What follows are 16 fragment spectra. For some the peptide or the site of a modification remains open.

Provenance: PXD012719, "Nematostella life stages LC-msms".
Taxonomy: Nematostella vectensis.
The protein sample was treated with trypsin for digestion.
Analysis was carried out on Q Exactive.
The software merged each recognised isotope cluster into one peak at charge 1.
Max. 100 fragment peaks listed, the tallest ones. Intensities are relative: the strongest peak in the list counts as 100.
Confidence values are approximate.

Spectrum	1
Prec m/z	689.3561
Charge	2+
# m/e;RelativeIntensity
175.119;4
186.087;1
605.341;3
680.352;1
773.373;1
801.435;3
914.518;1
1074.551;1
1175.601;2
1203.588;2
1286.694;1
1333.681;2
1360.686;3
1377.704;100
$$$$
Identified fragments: 175.119 -> y1 | 605.341 -> y5 | 186.087 -> b2 | 773.373 -> b7 | 1203.588 -> b11 | 801.435 -> y7-17 | 914.518 -> y8-17 | 1074.551 -> y9-17 | 1175.601 -> y10-17 | 680.352 -> precursor-18^2 | 1377.704 -> precursor
Interpretation: ANTC(cam)LGRPSVFR - fairly high, 90%
Modifications: carbamidomethylation on C4
Bond coverage: 3 of 11
Order taken from the database: A1-N2, T3-R7, P8-F11

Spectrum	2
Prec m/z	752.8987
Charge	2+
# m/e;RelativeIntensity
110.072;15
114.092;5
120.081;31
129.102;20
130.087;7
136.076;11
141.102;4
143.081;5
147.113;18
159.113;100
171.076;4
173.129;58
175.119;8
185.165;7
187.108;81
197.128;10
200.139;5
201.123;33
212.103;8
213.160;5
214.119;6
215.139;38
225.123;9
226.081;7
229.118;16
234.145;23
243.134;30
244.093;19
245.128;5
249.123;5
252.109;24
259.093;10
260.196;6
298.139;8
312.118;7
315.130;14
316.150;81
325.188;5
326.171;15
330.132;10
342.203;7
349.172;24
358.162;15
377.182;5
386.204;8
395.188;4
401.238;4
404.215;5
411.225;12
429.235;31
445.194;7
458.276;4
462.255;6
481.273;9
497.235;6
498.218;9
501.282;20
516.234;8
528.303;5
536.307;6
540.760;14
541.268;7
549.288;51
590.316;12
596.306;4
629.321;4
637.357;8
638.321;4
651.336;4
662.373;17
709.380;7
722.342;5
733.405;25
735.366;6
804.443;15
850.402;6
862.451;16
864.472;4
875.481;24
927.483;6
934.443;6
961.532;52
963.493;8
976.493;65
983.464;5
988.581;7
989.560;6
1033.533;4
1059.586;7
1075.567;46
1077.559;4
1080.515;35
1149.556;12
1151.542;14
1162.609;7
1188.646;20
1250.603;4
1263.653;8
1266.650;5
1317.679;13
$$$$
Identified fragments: 147.113 -> y1 | 234.145 -> y2 | 349.172 -> y3 | 462.255 -> y4 | 549.288 -> y5 | 662.373 -> y6 | 733.405 -> y7 | 862.451 -> y8 | 976.493 -> y9 | 1075.567 -> y10 | 1188.646 -> y11 | 1317.679 -> y12 | 187.108 -> b2 | 316.150 -> b3 | 429.235 -> b4 | 528.303 -> b5 | 129.102 -> y1-18 | 130.087 -> y1-17 | 298.139 -> b3-18 | 411.225 -> b4-18 | 159.113 -> a2 | 401.238 -> a4 | 173.129 -> int. IS-28 | 185.165 -> int. LV-28 | 201.123 -> int. IS | 213.160 -> int. LV | 214.119 -> int. VN | 215.139 -> int. EL-28 | 225.123 -> int. EL-18 | 226.081 -> int. NE-18 | 229.118 -> int. VE | 243.134 -> int. EL | 244.093 -> int. NE | 315.130 -> int. NEA | 342.203 -> int. VEL
Interpretation: SVELVNEAISIDSK picked at isotope +1 - high, 99%
Modifications: none
Bond coverage: 12 of 13
Taxon: Nematostella vectensis
Order taken from the database: S1-V2

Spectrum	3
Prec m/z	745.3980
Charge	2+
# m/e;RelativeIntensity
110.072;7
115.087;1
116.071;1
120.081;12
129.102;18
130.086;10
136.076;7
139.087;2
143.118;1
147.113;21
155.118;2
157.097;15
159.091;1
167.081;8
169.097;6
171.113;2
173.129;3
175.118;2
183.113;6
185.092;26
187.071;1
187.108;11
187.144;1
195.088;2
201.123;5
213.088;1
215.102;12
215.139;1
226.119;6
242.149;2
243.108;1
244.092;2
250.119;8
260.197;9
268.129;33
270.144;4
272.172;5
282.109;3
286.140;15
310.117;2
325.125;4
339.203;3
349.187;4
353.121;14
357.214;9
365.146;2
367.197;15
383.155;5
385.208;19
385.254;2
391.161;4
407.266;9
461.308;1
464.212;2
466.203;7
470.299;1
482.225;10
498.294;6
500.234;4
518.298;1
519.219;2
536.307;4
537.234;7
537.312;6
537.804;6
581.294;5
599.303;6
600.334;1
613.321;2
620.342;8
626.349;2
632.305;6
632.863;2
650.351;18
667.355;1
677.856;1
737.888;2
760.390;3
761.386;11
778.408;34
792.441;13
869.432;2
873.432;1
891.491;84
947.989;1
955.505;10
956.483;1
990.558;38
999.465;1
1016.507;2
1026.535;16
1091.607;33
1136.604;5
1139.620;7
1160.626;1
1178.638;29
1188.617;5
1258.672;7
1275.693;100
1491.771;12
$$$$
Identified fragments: 147.113 -> y1 | 260.197 -> y2 | 407.266 -> y3 | 536.307 -> y4 | 650.351 -> y5 | 778.408 -> y6 | 891.491 -> y7 | 990.558 -> y8 | 1091.607 -> y9 | 1178.638 -> y10 | 1275.693 -> y11 | 215.102 -> b2 | 500.234 -> b5 | 599.303 -> b6 | 129.102 -> y1-18 | 130.086 -> y1-17 | 518.298 -> y4-18 | 760.390 -> y6-18 | 761.386 -> y6-17 | 1160.626 -> y10-18 | 1258.672 -> y11-17 | 482.225 -> b5-18 | 581.294 -> b6-18 | 187.108 -> a2 | 157.097 -> int. PS-28 | 167.081 -> int. PS-18 | 173.129 -> int. TV-28 | 183.113 -> int. TV-18 | 185.092 -> int. PS | 201.123 -> int. TV | 213.088 -> int. DP | 242.149 -> int. IQ | 243.108 -> int. QN | 244.092 -> int. NE | 268.129 -> int. PST-18 | 286.140 -> int. PST | 385.208 -> int. PSTV | 391.161 -> int. NEF | 498.294 -> int. PSTVI | 519.219 -> int. QNEF | 626.349 -> int. PSTVIQ | 120.081 -> F immonium
Interpretation: VDPSTVIQNEFIK - high, 99%
Modifications: none
Bond coverage: 11 of 12
Taxon: Nematostella vectensis
Order taken from the database: V1-D2

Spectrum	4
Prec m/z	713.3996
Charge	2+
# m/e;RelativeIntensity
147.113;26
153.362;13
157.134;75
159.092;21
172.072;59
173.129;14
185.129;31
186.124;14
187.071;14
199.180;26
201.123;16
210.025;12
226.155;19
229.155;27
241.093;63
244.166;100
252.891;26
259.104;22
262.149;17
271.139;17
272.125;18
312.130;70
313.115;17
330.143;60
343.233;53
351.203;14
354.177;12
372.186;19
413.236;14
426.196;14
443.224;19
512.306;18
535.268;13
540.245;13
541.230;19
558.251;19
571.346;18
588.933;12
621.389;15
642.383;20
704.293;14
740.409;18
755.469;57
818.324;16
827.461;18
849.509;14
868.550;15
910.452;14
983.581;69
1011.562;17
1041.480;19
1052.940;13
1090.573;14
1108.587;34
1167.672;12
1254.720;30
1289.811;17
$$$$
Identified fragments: 147.113 -> y1 | 244.166 -> y2 | 343.233 -> y3 | 571.346 -> y5 | 642.383 -> y6 | 755.469 -> y7 | 868.550 -> y8 | 983.581 -> y9 | 1254.720 -> y12 | 172.072 -> b1 | 259.104 -> b2 | 330.143 -> b3 | 443.224 -> b4 | 558.251 -> b5 | 226.155 -> y2-18 | 241.093 -> b2-18 | 312.130 -> b3-18 | 313.115 -> b3-17 | 426.196 -> b4-17 | 540.245 -> b5-18 | 541.230 -> b5-17 | 157.134 -> int. AL-28 | 185.129 -> int. AL | 413.236 -> int. ALDI
Interpretation: (carb)-QSALDILAEVVPK - fairly high, 90%
Modifications: carbamylation on the N-terminus
Bond coverage: 11 of 12
Taxon: Nematostella vectensis
Order taken from the database: E9-V10

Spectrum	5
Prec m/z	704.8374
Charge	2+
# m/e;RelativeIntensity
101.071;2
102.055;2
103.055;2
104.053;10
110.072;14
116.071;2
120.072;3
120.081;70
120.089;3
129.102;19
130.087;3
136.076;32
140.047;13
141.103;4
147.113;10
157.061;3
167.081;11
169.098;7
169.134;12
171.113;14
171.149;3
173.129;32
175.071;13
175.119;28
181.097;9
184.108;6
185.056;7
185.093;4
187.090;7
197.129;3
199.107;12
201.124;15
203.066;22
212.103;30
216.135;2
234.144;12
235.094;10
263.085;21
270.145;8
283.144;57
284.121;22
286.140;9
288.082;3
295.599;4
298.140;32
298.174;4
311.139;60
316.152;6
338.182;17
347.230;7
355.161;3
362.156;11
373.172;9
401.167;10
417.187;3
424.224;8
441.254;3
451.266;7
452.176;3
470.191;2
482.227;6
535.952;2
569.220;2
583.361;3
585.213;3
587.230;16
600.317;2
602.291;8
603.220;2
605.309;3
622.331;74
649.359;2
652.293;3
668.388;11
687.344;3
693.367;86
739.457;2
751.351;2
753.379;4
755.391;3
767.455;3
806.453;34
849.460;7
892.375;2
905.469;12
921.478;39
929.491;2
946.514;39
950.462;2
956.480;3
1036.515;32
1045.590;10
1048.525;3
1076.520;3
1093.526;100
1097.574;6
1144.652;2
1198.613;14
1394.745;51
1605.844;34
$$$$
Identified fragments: 175.119 -> y1 | 338.182 -> y2 | 451.266 -> y3 | 622.331 -> y5 | 693.367 -> y6 | 806.453 -> y7 | 921.478 -> y8 | 1036.515 -> y9 | 1093.526 -> y10 | 203.066 -> b2 | 316.152 -> b3 | 373.172 -> b4 | 603.220 -> b6 | 605.309 -> y5-17 | 185.056 -> b2-18 | 298.140 -> b3-18 | 355.161 -> b4-18 | 470.191 -> b5-18 | 585.213 -> b6-18 | 175.071 -> a2 | 286.140 -> int. LGD | 288.082 -> int. GDD | 401.167 -> int. LGDD | 136.076 -> Y immonium
Interpretation: DSLGDDLAGNLYR - high, 99%
Modifications: none
Bond coverage: 10 of 12
Taxon: Nematostella vectensis
Order taken from the database: D1-S2, G9-N10

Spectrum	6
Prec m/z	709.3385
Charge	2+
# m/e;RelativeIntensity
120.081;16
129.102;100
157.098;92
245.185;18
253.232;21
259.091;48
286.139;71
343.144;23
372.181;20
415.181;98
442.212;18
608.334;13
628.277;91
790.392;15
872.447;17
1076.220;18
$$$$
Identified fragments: 245.185 -> y2 | 872.447 -> y8 | 157.098 -> b1 | 286.139 -> b2 | 415.181 -> b3 | 129.102 -> a1 | 259.091 -> int. EE | 343.144 -> int. PMN | 442.212 -> int. PMNV | 628.277 -> int. PMNVAD
Interpretation: (carb)-IEEMPMNVADLI - low, 40%

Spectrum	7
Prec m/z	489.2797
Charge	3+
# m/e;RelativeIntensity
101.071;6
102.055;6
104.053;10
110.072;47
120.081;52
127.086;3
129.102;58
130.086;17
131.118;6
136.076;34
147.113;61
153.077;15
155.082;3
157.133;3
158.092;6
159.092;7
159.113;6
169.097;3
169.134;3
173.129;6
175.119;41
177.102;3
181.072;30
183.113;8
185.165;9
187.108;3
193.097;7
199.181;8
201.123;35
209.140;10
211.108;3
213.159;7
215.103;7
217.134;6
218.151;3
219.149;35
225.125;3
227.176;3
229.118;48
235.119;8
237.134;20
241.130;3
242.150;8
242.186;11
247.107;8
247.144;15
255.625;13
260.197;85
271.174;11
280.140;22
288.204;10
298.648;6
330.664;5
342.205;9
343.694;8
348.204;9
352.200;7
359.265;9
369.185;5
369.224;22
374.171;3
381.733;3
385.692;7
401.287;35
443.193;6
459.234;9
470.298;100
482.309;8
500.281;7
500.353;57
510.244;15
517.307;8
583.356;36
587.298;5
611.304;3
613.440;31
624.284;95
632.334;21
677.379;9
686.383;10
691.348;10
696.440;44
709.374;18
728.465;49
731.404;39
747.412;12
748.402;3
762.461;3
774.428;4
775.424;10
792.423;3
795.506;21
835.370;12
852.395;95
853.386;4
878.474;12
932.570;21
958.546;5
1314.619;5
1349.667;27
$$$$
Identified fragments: 175.119 -> y1 | 288.204 -> y2 | 401.287 -> y3 | 500.353 -> y4 | 613.440 -> y5 | 728.465 -> y6 | 510.244 -> b4 | 255.625 -> b4^2 | 624.284 -> b5 | 369.185 -> b6^2 | 852.395 -> b7 | 158.092 -> y1-17 | 271.174 -> y2-17 | 241.130 -> b2-17 | 835.370 -> b7-17 | 110.072 -> H immonium
Interpretation: TRHDNIDIVIIR picked at isotope +1 - high, 99%
Modifications: none
Bond coverage: 8 of 11
Taxon: Nematostella vectensis
Order taken from the database: T1-D4

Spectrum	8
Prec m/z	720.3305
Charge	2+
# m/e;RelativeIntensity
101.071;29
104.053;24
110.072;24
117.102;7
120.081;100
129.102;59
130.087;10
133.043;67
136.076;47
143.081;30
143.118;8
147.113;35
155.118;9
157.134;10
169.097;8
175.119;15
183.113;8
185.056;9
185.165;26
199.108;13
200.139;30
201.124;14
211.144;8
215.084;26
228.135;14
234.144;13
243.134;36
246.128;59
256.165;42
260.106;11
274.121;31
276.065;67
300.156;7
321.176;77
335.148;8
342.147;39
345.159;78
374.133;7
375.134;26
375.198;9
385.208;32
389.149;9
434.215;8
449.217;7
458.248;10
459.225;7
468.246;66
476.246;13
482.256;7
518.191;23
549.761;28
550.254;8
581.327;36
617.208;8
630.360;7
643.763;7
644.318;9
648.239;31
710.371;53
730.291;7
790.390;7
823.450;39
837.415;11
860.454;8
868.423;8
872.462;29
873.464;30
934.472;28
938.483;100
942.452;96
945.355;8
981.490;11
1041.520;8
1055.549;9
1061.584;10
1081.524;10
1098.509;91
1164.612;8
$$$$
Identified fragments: 147.113 -> y1 | 234.144 -> y2 | 321.176 -> y3 | 468.246 -> y4 | 581.327 -> y5 | 710.371 -> y6 | 823.450 -> y7 | 938.483 -> y8 | 1098.509 -> y9 | 549.761 -> y9^2 | 342.147 -> b3 | 617.208 -> b5 | 730.291 -> b6 | 129.102 -> y1-18 | 130.087 -> y1-17 | 215.084 -> a2 | 375.134 -> int. VC(cam)D | 389.149 -> int. C(cam)DI | 518.191 -> int. C(cam)DIE | 120.081 -> F immonium | 133.043 -> C(cam) immonium
Interpretation: C(pyrocam)VVC(cam)DIELFSSK - medium, 70%

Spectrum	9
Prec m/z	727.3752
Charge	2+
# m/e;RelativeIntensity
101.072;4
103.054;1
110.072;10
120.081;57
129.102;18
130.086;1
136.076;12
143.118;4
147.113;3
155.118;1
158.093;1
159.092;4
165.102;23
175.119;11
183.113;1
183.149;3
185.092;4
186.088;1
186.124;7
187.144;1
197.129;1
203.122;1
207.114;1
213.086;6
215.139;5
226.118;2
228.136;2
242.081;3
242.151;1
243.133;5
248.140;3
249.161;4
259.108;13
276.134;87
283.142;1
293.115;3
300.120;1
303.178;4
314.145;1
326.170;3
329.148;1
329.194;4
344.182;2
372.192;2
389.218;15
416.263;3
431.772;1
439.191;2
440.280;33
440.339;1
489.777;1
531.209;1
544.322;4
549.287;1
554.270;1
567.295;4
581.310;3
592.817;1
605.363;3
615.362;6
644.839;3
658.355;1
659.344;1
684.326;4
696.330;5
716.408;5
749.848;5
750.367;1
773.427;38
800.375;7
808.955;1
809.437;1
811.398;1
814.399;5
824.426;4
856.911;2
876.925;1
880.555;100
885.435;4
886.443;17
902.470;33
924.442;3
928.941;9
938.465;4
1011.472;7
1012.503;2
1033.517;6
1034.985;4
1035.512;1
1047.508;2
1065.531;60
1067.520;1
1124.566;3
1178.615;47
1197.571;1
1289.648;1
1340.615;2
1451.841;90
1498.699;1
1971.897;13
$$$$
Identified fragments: 175.119 -> y1 | 303.178 -> y2 | 416.263 -> y3 | 544.322 -> y4 | 615.362 -> y5 | 716.408 -> y6 | 773.427 -> y7 | 902.470 -> y8 | 1065.531 -> y9 | 1178.615 -> y10 | 276.134 -> b2 | 389.218 -> b3 | 158.093 -> y1-17 | 885.435 -> y8-17 | 1047.508 -> y9-18 | 1289.648 -> y11-17 | 644.839 -> y11-18^2 | 259.108 -> b2-17 | 372.192 -> b3-17 | 248.140 -> a2 | 242.151 -> int. QI | 293.115 -> int. YE | 101.072 -> Q immonium | 120.081 -> F immonium | 136.076 -> Y immonium
Interpretation: FQIYEGTAQIQR - high, 99%
Modifications: none
Bond coverage: 10 of 11
Taxon: Nematostella vectensis
Order taken from the database: F1-Q2

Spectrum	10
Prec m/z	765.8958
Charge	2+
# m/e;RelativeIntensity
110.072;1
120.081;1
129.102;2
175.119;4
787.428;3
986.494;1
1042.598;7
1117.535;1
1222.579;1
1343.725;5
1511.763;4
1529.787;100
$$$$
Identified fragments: 175.119 -> y1 | 787.428 -> y6 | 1042.598 -> y8 | 1343.725 -> y11 | 1529.787 -> precursor
Interpretation: GESVDRVPVWVMR picked at isotope +1 - medium, 80%

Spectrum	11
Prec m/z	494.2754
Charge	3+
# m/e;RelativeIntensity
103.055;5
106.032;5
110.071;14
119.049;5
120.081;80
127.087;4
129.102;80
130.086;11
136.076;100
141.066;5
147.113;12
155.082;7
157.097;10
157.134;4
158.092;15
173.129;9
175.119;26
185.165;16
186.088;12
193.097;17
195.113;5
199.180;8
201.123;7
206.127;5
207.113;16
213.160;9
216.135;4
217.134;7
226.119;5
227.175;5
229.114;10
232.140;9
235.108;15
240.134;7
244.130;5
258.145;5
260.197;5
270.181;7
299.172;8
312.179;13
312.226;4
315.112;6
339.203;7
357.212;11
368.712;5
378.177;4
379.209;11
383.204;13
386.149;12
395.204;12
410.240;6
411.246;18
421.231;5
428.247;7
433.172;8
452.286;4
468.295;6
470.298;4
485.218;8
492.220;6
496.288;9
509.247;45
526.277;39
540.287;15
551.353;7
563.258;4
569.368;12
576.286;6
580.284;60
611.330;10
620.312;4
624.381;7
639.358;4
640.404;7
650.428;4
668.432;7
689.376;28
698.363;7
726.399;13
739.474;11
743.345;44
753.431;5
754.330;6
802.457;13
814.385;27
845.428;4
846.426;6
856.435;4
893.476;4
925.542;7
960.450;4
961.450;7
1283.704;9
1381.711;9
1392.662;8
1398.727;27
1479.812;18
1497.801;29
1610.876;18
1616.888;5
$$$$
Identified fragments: 175.119 -> y1 | 232.140 -> y2 | 379.209 -> y3 | 526.277 -> y4 | 639.358 -> y5 | 726.399 -> y6 | 383.204 -> b3 | 496.288 -> b4 | 624.381 -> b5 | 753.431 -> b6 | 158.092 -> y1-17 | 509.247 -> y4-17 | 240.134 -> b4-17^2 | 468.295 -> a4 | 120.081 -> F immonium
Interpretation: RPEIKESIFFGR picked at isotope +2 - high, 99%
Modifications: none
Bond coverage: 9 of 11
Taxon: Nematostella vectensis
Order taken from the database: R1-E3

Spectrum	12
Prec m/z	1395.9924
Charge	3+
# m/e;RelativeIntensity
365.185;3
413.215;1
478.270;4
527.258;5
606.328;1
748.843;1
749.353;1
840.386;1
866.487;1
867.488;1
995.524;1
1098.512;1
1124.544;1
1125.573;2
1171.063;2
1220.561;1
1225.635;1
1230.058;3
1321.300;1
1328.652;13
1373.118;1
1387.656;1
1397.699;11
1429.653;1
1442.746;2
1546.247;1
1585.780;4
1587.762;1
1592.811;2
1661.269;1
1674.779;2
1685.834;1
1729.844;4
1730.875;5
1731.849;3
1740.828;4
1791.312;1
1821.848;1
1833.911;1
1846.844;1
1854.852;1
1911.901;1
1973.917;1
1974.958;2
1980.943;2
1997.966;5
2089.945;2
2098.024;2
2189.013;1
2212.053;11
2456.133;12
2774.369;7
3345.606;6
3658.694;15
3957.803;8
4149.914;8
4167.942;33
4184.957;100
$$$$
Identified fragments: 365.185 -> y3 | 478.270 -> y4 | 606.328 -> y5 | 866.487 -> y7 | 995.524 -> y8 | 1328.652 -> y11 | 1585.780 -> y14 | 1729.844 -> y16 | 1973.917 -> y18 | 3345.606 -> y29 | 3658.694 -> y32 | 3957.803 -> y35 | 413.215 -> b4 | 527.258 -> b5 | 840.386 -> b8 | 748.843 -> b13^2 | 1740.828 -> b15 | 1997.966 -> b17 | 2212.053 -> b19 | 1171.063 -> b20^2 | 2456.133 -> b21 | 1980.943 -> b17-17 | 4184.957 -> precursor | 867.488 -> y7 13C
Interpretation: NLGQNPTDEEIREMIKEVDEDGSGSIGFEEFLQLMSK picked at isotope +1 - high, 99%
Modifications: none
Bond coverage: 17 of 36
Taxon: Nematostella vectensis
Order taken from the database: N1-L2, G3-Q4, P6-D8, E9-E13, M14-I15, K16-E17, V18-D19, G22-S23, G24-I26, G27-E29, F31-L32, M35-K37

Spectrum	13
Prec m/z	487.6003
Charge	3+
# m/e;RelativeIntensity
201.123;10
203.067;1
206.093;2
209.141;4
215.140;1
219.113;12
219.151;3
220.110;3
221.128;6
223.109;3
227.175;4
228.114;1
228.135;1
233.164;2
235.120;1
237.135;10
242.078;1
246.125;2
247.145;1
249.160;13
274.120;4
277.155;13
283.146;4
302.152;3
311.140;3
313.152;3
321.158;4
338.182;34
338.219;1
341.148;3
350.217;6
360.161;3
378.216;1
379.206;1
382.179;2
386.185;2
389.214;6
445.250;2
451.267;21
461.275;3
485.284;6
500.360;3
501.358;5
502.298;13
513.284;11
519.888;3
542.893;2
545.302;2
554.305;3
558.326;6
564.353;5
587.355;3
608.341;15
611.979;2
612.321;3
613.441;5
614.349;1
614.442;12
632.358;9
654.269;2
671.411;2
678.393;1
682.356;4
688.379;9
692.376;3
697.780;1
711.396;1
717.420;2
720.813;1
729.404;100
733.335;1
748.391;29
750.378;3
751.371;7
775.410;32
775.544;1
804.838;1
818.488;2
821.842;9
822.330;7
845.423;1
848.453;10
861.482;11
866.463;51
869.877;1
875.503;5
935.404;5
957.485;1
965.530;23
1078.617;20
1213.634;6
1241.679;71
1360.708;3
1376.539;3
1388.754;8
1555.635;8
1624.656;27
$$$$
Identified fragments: 632.358 -> y5 | 729.404 -> y6 | 866.463 -> y7 | 965.530 -> y8 | 1078.617 -> y9 | 1241.679 -> y10 | 1388.754 -> y11 | 219.113 -> b2 | 382.179 -> b3 | 711.396 -> y6-18 | 848.453 -> y7-18 | 350.217 -> int. IVH | 513.284 -> int. YIVH
Interpretation: AFYIVHPTVWAR picked at isotope +1 - high, 99%
Modifications: none
Bond coverage: 7 of 11
Taxon: Nematostella vectensis
Order taken from the database: T8-R12

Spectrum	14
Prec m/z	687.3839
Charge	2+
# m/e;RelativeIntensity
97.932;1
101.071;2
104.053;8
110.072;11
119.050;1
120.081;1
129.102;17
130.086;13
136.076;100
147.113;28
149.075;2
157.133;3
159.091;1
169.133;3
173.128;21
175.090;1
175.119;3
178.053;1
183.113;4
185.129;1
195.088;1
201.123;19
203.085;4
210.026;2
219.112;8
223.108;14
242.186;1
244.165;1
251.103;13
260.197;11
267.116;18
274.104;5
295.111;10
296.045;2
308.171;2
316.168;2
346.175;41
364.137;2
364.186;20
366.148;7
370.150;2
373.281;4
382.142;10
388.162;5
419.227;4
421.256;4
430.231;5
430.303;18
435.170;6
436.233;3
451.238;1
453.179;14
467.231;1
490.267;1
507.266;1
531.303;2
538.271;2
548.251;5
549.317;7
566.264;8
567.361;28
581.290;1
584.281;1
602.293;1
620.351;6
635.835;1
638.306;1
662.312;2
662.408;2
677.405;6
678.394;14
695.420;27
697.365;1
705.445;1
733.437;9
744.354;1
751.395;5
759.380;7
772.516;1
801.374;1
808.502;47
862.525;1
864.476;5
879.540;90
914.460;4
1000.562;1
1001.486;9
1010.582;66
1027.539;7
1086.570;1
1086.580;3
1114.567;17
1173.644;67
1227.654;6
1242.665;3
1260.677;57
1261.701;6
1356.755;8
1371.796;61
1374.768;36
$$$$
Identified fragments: 147.113 -> y1 | 260.197 -> y2 | 373.281 -> y3 | 430.303 -> y4 | 567.361 -> y5 | 695.420 -> y6 | 808.502 -> y7 | 879.540 -> y8 | 1010.582 -> y9 | 1173.644 -> y10 | 1260.677 -> y11 | 201.123 -> b2 | 364.186 -> b3 | 566.264 -> b5 | 1001.486 -> b9 | 1114.567 -> b10 | 1227.654 -> b11 | 129.102 -> y1-18 | 130.086 -> y1-17 | 242.186 -> y2-18 | 678.394 -> y6-17 | 1242.665 -> y11-18 | 183.113 -> b2-18 | 346.175 -> b3-18 | 548.251 -> b5-18 | 173.128 -> a2 | 538.271 -> a5 | 1086.580 -> a10 | 157.133 -> int. AI-28 | 175.090 -> int. MA-28 | 185.129 -> int. AI | 195.088 -> int. HG | 203.085 -> int. MA | 223.108 -> int. SY-28 | 251.103 -> int. SY | 267.116 -> int. YM-28 | 295.111 -> int. YM | 308.171 -> int. HGL | 316.168 -> int. MAI | 366.148 -> int. YMA | 382.142 -> int. SYM | 421.256 -> int. HGLI | 436.233 -> int. IQHG | 453.179 -> int. SYMA | 101.071 -> Q immonium | 104.053 -> M immonium | 110.072 -> H immonium | 136.076 -> Y immonium
Interpretation: ISYMAIQHGLIK - high, 99%
Modifications: none
Bond coverage: 11 of 11
Taxon: Nematostella vectensis
Order taken from the database: none

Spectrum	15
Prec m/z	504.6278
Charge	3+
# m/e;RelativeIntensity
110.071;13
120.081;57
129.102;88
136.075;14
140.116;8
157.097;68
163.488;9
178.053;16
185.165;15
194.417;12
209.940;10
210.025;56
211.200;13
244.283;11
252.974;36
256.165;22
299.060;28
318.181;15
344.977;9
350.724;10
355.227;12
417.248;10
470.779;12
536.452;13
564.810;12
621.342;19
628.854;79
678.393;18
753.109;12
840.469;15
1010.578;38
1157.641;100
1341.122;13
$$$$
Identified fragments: 840.469 -> y7 | 1010.578 -> y9 | 1157.641 -> y10 | 628.854 -> y11^2 | 678.393 -> y12^2 | 157.097 -> b1 | 256.165 -> b2 | 129.102 -> a1 | 318.181 -> int. VFA | 417.248 -> int. VVFA | 110.071 -> H immonium | 120.081 -> F immonium
Interpretation: (carb)-IVVFAVTHALDRK - low, 40%

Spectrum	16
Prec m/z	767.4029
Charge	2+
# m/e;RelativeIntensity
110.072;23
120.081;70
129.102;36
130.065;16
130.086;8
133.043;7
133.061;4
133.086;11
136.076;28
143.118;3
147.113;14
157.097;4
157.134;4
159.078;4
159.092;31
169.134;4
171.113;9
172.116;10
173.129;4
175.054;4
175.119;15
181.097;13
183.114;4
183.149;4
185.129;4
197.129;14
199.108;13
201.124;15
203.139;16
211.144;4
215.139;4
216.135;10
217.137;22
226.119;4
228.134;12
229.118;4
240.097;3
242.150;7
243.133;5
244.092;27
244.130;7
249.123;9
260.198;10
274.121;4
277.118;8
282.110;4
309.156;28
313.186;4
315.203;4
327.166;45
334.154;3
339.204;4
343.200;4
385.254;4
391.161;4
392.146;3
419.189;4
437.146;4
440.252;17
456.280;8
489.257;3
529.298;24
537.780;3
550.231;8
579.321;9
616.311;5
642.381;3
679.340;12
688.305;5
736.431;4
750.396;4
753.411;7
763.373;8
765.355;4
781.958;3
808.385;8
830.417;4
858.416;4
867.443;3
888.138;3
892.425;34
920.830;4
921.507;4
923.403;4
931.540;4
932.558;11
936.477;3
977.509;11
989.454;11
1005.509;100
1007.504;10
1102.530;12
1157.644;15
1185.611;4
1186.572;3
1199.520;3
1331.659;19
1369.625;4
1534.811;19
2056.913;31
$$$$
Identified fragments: 203.139 -> y2 | 529.298 -> y5 | 642.381 -> y6 | 244.130 -> b2 | 343.200 -> b3 | 456.280 -> b4 | 616.311 -> b5 | 763.373 -> b6 | 892.425 -> b7 | 1005.509 -> b8 | 1331.659 -> b11 | 185.129 -> y2-18 | 313.186 -> y3-18 | 753.411 -> y7-18 | 226.119 -> b2-18 | 1185.611 -> b10-18 | 1186.572 -> b10-17 | 216.135 -> a2 | 315.203 -> a3 | 977.509 -> a8 | 309.156 -> int. PTQ-18 | 327.166 -> int. PTQ | 437.146 -> int. C(cam)FE | 440.252 -> int. IPTQ | 550.231 -> int. LC(cam)FE | 120.081 -> F immonium | 133.043 -> C(cam) immonium
Interpretation: KDVLC(cam)FEIPTQIA - high, 99%
Modifications: carbamidomethylation on C5
Bond coverage: 8 of 12
Order taken from the database: K1-D2, P9-Q11, I12-A13